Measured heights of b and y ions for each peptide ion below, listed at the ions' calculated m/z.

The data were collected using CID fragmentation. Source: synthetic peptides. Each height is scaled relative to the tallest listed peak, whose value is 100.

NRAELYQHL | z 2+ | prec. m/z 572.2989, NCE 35
• 236.119, 1 = b4^2
• 269.161, 30 = y2
• 271.151, 3 = b2
• 337.187, 1 = y5^2
• 342.188, 1 = b3
• 374.193, 3 = b6^2
• 397.219, 3 = y3
• 437.227, 1 = y7^2
• 438.222, 3 = b7^2
• 471.231, 12 = b4
• 506.752, 76 = b8^2
• 560.283, 7 = y4
• 584.315, 12 = b5
• 673.367, 6 = y5
• 747.378, 23 = b6
• 802.409, 1 = y6
• 873.446, 5 = y7
• 875.437, 100 = b7
• 1012.496, 2 = b8

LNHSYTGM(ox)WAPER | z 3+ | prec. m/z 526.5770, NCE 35
• 175.119, 2 = y1
• 183.100, 1 = b3^2
• 201.111, 5 = y3^2
• 228.134, 1 = b2
• 236.629, 2 = y4^2
• 304.162, 2 = y2
• 308.148, 1 = b5^2
• 329.669, 14 = y5^2
• 358.672, 1 = b6^2
• 365.193, 3 = b3
• 387.182, 1 = b7^2
• 401.214, 100 = y3
• 403.187, 21 = y6^2
• 431.697, 6 = y7^2
• 452.225, 15 = b4
• 460.700, 32 = b8^2
• 472.251, 42 = y4
• 482.221, 8 = y8^2
• 553.740, 19 = b9^2
• 563.753, 2 = y9^2
• 589.258, 44 = b10^2
• 607.269, 1 = y10^2
• 615.289, 3 = b5
• 637.785, 1 = b11^2
• 658.331, 57 = y5
• 675.798, 2 = y11^2
• 702.306, 2 = b12^2
• 716.336, 5 = b6
• 732.820, 1 = y12^2
• 773.358, 7 = b7
• 805.366, 1 = y6
• 862.388, 1 = y7
• 920.393, 13 = b8
• 963.435, 1 = y8
• 1106.472, 1 = b9
• 1126.499, 1 = y9
• 1177.510, 2 = b10

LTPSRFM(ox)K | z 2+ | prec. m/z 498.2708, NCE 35
• 147.113, 1 = y1
• 215.139, 7 = b2
• 278.166, 1 = b5^2
• 294.148, 1 = y2
• 299.163, 1 = y4^2
• 312.192, 1 = b3
• 391.205, 100 = y6^2
• 399.224, 1 = b4
• 425.218, 1 = b7^2
• 441.217, 2 = y3
• 441.729, 7 = y7^2
• 555.325, 1 = b5
• 597.318, 1 = y4
• 684.350, 1 = y5
• 702.393, 1 = b6
• 781.403, 29 = y6
• 849.429, 2 = b7
• 882.450, 1 = y7

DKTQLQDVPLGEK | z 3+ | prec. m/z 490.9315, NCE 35
• 147.113, 1 = y1
• 167.092, 1 = y3^2
• 173.092, 1 = b3^2
• 223.634, 1 = y4^2
• 237.121, 1 = b4^2
• 244.129, 9 = b2
• 272.160, 23 = y5^2
• 276.155, 1 = y2
• 293.663, 9 = b5^2
• 321.695, 5 = y6^2
• 333.177, 4 = y3
• 345.177, 1 = b3
• 357.693, 39 = b6^2
• 379.208, 4 = y7^2
• 415.206, 18 = b7^2
• 443.237, 23 = y8^2
• 446.261, 5 = y4
• 464.740, 62 = b8^2
• 473.235, 19 = b4
• 499.779, 6 = y9^2
• 513.267, 1 = b9^2
• 543.314, 100 = y5
• 563.809, 2 = y10^2
• 586.320, 19 = b5
• 598.320, 1 = b11^2
• 614.333, 24 = y11^2
• 642.382, 12 = y6
• 662.841, 4 = b12^2
• 678.380, 3 = y12^2
• 714.378, 4 = b6
• 757.409, 51 = y7
• 829.405, 11 = b7
• 885.468, 7 = y8
• 928.473, 8 = b8
• 998.552, 1 = y9
• 1195.632, 1 = b11

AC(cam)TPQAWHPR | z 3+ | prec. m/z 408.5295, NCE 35
• 175.119, 1 = y1
• 205.119, 1 = y3^2
• 232.075, 9 = b2
• 272.172, 2 = y2
• 298.159, 2 = y4^2
• 333.123, 3 = b3
• 333.677, 1 = y5^2
• 397.706, 2 = y6^2
• 409.231, 1 = y3
• 430.175, 1 = b4
• 446.233, 23 = y7^2
• 476.708, 1 = b8^2
• 496.757, 100 = y8^2
• 525.235, 1 = b9^2
• 558.234, 1 = b5
• 576.772, 5 = y9^2
• 595.310, 1 = y4
• 629.271, 1 = b6
• 666.347, 1 = y5
• 794.406, 1 = y6
• 815.350, 1 = b7
• 891.458, 1 = y7
• 952.409, 1 = b8

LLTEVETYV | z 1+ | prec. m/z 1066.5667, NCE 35
• 328.223, 1 = b3
• 382.197, 1 = y3
• 457.266, 2 = b4
• 511.240, 2 = y4
• 556.334, 8 = b5
• 610.308, 2 = y5
• 685.377, 20 = b6
• 739.351, 1 = y6
• 786.424, 21 = b7
• 840.399, 2 = y7
• 949.488, 100 = b8

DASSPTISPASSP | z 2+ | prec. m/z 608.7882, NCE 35
• 187.071, 1 = b2
• 203.103, 2 = y2
• 274.103, 1 = b3
• 290.135, 1 = y3
• 361.135, 2 = b4
• 361.172, 2 = y4
• 458.188, 12 = b5
• 458.225, 12 = y5
• 545.257, 100 = y6
• 559.236, 5 = b6
• 658.341, 2 = y7
• 672.320, 95 = b7
• 759.352, 10 = b8
• 759.388, 10 = y8
• 856.405, 11 = b9
• 856.441, 11 = y9
• 927.442, 3 = b10
• 943.473, 2 = y10
• 1014.474, 6 = b11
• 1030.505, 1 = y11
• 1101.506, 14 = b12
• 1101.542, 14 = y12

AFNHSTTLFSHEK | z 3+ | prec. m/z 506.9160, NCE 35
• 147.113, 1 = y1
• 207.111, 1 = y3^2
• 219.113, 3 = b2
• 250.627, 2 = y4^2
• 276.155, 5 = y2
• 279.127, 1 = b5^2
• 324.161, 24 = y5^2
• 329.651, 1 = b6^2
• 333.156, 1 = b3
• 380.703, 15 = y6^2
• 413.214, 15 = y3
• 431.227, 8 = y7^2
• 436.717, 7 = b8^2
• 470.215, 3 = b4
• 481.751, 4 = y8^2
• 500.246, 36 = y4
• 525.267, 4 = y9^2
• 553.767, 1 = b10^2
• 557.247, 1 = b5
• 593.796, 19 = y10^2
• 622.296, 10 = b11^2
• 647.315, 100 = y5
• 650.818, 63 = y11^2
• 658.294, 6 = b6
• 686.818, 19 = b12^2
• 724.352, 11 = y12^2
• 759.342, 23 = b7
• 760.399, 27 = y6
• 861.446, 4 = y7
• 872.426, 15 = b8
• 962.494, 1 = y8
• 1019.495, 1 = b9
• 1049.526, 2 = y9
• 1106.526, 1 = b10
• 1186.585, 1 = y10

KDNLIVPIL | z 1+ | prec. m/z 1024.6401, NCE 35
• 342.239, 1 = y3
• 358.172, 1 = b3
• 441.307, 1 = y4
• 471.256, 3 = b4
• 554.391, 1 = y5
• 584.340, 10 = b5
• 667.475, 1 = y6
• 683.409, 100 = b6
• 780.461, 3 = b7
• 781.518, 1 = y7
• 893.545, 23 = b8
• 896.545, 1 = y8

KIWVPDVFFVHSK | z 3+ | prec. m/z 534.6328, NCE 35
• 186.106, 1 = y3^2
• 234.145, 12 = y2
• 235.640, 1 = y4^2
• 242.186, 6 = b2
• 264.171, 1 = b4^2
• 309.174, 14 = y5^2
• 370.211, 3 = b6^2
• 371.204, 16 = y3
• 382.708, 63 = y6^2
• 428.266, 6 = b3
• 432.242, 90 = y7^2
• 470.272, 53 = y4
• 493.279, 10 = b8^2
• 527.334, 47 = b4
• 538.282, 7 = y9^2
• 566.813, 11 = b9^2
• 587.816, 23 = y10^2
• 616.347, 3 = b10^2
• 617.341, 100 = y5
• 624.387, 3 = b5
• 680.856, 63 = y11^2
• 684.877, 24 = b11^2
• 728.393, 10 = b12^2
• 737.398, 81 = y12^2
• 739.414, 98 = b6
• 764.409, 71 = y6
• 838.482, 68 = b7
• 863.477, 8 = y7
• 978.504, 4 = y8
• 985.551, 15 = b8
• 1075.557, 39 = y9
• 1132.619, 2 = b9
• 1174.625, 3 = y10
• 1231.687, 2 = b10

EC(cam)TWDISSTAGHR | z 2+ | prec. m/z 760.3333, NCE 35
• 290.081, 3 = b2
• 312.178, 3 = y2
• 314.662, 1 = y6^2
• 358.178, 1 = y7^2
• 369.199, 10 = y3
• 391.128, 3 = b3
• 440.236, 10 = y4
• 472.233, 1 = y9^2
• 541.284, 19 = y5
• 565.273, 9 = y10^2
• 577.208, 1 = b4
• 615.797, 12 = y11^2
• 628.316, 31 = y6
• 673.278, 1 = b12^2
• 692.234, 7 = b5
• 695.812, 13 = y12^2
• 715.348, 100 = y7
• 805.319, 6 = b6
• 828.432, 46 = y8
• 892.351, 3 = b7
• 943.459, 45 = y9
• 979.383, 1 = b8
• 1080.430, 1 = b9
• 1129.538, 20 = y10
• 1151.467, 1 = b10
• 1208.489, 1 = b11
• 1230.586, 16 = y11
• 1345.548, 5 = b12
• 1390.617, 1 = y12

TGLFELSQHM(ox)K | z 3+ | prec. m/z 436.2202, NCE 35
• 147.113, 1 = y1
• 147.578, 1 = y2^2
• 159.076, 9 = b2
• 216.107, 1 = y3^2
• 272.160, 8 = b3
• 280.136, 1 = y4^2
• 294.148, 4 = y2
• 323.652, 2 = y5^2
• 419.229, 3 = b4
• 431.207, 1 = y3
• 507.256, 1 = b9^2
• 548.271, 2 = b5
• 559.266, 1 = y4
• 574.792, 100 = y9^2
• 580.774, 1 = b10^2
• 603.303, 67 = y10^2
• 646.298, 4 = y5
• 661.356, 1 = b6
• 748.388, 1 = b7
• 759.382, 2 = y6
• 876.446, 1 = b8
• 888.424, 1 = y7
• 1013.505, 1 = b9
• 1035.493, 1 = y8

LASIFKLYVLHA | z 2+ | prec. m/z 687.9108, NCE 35
• 227.114, 21 = y2
• 272.160, 7 = b3
• 340.198, 13 = y3
• 358.211, 1 = y6^2
• 385.245, 2 = b4
• 387.250, 1 = b7^2
• 422.258, 2 = y7^2
• 439.266, 12 = y4
• 495.792, 6 = y8^2
• 518.315, 1 = b9^2
• 532.313, 6 = b5
• 552.334, 11 = y9^2
• 595.850, 63 = y10^2
• 602.330, 27 = y5
• 631.369, 23 = y11^2
• 643.387, 100 = b11^2
• 660.408, 8 = b6
• 715.414, 29 = y6
• 773.492, 19 = b7
• 843.509, 32 = y7
• 936.555, 20 = b8
• 990.577, 54 = y8
• 1035.624, 33 = b9
• 1103.661, 6 = y9
• 1148.708, 96 = b10
• 1190.693, 11 = y10
• 1261.730, 1 = y11

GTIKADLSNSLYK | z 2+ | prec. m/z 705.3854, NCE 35
• 272.160, 1 = b3
• 310.176, 11 = y2
• 350.205, 1 = b7^2
• 356.187, 1 = y6^2
• 400.255, 3 = b4
• 423.260, 3 = y3
• 470.243, 1 = y8^2
• 471.293, 11 = b5
• 494.259, 2 = b10^2
• 510.292, 5 = y4
• 569.809, 47 = y10^2
• 586.320, 12 = b6
• 624.335, 8 = y5
• 626.351, 20 = y11^2
• 676.875, 3 = y12^2
• 699.404, 2 = b7
• 711.367, 17 = y6
• 786.436, 3 = b8
• 824.451, 30 = y7
• 900.479, 2 = b9
• 939.478, 52 = y8
• 987.511, 4 = b10
• 1010.515, 100 = y9
• 1100.595, 10 = b11
• 1138.610, 18 = y10
• 1251.694, 1 = y11
• 1263.658, 9 = b12